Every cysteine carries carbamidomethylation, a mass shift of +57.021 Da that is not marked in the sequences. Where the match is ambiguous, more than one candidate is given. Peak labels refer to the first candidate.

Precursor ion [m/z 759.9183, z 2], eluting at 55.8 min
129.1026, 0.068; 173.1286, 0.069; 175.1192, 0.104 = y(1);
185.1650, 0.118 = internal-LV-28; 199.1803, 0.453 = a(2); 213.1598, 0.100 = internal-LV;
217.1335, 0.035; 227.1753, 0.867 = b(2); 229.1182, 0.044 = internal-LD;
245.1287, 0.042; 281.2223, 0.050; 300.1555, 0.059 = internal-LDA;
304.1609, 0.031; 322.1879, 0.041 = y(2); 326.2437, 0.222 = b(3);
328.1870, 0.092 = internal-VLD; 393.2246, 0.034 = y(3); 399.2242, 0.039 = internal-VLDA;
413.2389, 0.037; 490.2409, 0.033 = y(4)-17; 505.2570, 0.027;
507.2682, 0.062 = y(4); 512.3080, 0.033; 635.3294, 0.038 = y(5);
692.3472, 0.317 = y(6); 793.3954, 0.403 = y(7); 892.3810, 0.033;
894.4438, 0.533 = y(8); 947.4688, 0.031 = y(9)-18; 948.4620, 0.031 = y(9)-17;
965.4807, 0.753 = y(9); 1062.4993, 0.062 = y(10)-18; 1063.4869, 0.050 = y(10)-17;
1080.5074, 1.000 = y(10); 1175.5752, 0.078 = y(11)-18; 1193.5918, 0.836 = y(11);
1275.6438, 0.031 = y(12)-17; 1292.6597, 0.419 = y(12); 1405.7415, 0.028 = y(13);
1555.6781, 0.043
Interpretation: ILVLDATTGQNAFR
Confidence: secure
PTMs: none
Calculated mass: 1517.8202 Da
Error: +1.2 ppm
Bond coverage: 13 of 13
From protein: Signal recognition particle-docking protein FtsY (ftsY, A0A0B7GXF9)
Location: 212-225
Measured neutral mass: 1517.822 Da
Order taken from the database: none

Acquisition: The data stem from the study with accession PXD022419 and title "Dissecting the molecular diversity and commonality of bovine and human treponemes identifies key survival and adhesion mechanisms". Experimental condition: organism: Treponema phagedenis; material: cell pellet. Enzyme: trypsin. Note that the instrument was Q Exactive.